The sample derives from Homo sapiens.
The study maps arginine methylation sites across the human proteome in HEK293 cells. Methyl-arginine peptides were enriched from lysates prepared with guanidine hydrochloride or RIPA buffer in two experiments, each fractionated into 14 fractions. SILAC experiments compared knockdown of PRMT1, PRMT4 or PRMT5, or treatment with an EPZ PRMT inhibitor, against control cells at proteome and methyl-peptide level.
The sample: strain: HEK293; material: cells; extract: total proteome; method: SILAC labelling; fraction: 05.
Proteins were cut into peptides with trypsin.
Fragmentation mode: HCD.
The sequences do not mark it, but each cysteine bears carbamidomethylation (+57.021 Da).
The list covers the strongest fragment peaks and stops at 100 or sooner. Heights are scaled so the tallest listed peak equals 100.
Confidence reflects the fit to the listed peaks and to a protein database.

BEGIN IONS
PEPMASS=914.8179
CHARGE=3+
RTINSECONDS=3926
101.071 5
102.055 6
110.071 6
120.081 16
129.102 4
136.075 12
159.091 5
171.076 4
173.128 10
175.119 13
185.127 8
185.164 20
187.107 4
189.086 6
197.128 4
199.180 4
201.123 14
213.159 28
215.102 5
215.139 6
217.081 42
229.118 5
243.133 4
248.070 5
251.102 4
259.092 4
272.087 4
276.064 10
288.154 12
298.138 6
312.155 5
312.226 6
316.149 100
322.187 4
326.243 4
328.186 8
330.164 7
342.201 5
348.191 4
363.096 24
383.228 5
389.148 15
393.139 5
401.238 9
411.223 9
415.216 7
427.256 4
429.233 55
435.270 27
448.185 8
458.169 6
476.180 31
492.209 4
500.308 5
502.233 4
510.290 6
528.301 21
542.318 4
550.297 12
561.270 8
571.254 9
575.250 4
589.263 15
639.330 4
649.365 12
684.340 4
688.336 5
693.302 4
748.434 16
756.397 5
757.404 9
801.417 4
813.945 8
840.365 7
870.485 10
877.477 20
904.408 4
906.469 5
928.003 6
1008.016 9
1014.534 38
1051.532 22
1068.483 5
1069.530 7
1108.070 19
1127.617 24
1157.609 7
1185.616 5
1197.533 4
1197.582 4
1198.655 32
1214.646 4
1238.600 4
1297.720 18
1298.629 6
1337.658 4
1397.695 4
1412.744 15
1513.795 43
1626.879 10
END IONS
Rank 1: TDVLVLSCDLITDVALHEVVDLFR
Conf.: 99%
Also possible: none found
Molecular formula: C122H200N30O39S
Calculated monoisotopic mass: 2741.4310 Da
Matched intensity: 81%
Bond coverage: 22 of 23
From protein: Translation initiation factor eIF2B subunit gamma (EIF2B3, Q9NR50)
Location: 99-122
Taxon: Homo sapiens
Stretches of unproven order: T1-D2
Labelled peaks: [(316.149, "b_3"), (429.233, "b_4"), (1513.795, "y_13"), (217.081, "b_2"), (1014.534, "y_8"), (1198.655, "y_10"), (476.180, "int. LSCD"), (213.159, "int. VL"), (435.270, "y_3"), (363.096, "int. SCD"), (1127.617, "y_9"), (1051.532, "y_18²⁺"), (528.301, "b_5"), (877.477, "y_7"), (185.164, "int. VL-CO"), (1108.070, "y_19²⁺"), (1297.720, "y_11"), (748.434, "y_6"), (120.081, "immonium F"), (389.148, "int. CDL"), (1412.744, "y_12"), (201.123, "int. LS"), (175.119, "y_1"), (550.297, "y_4"), (649.365, "y_5"), (288.154, "a_3"), (276.064, "int. CD"), (870.485, "y_15²⁺"), (1626.879, "y_14"), (173.128, "int. LS-CO"), (411.223, "b_4-H2O"), (401.238, "a_4"), (757.404, "y_13²⁺"), (1008.016, "y_17²⁺"), (328.186, "int. DVL"), (813.945, "y_14²⁺"), (185.127, "int. AL"), (1157.609, "y_20²⁺"), (330.164, "int. ITD"), (189.086, "a_2"), (298.138, "b_3-H2O"), (110.071, "immonium H"), (215.139, "int. IT"), (510.290, "b_5-H2O"), (928.003, "y_16²⁺"), (312.226, "int. VLV"), (102.055, "immonium E"), (215.102, "int. DV"), (500.308, "a_5"), (248.070, "int. SC"), (342.201, "int. DLI"), (229.118, "int. DL"), (312.155, "int. ITD-H2O"), (187.107, "int. DV-CO"), (326.243, "int. LVL"), (322.187, "y_2"), (427.256, "int. DVLV"), (197.128, "int. IT-H2O"), (502.233, "int. CDLI")]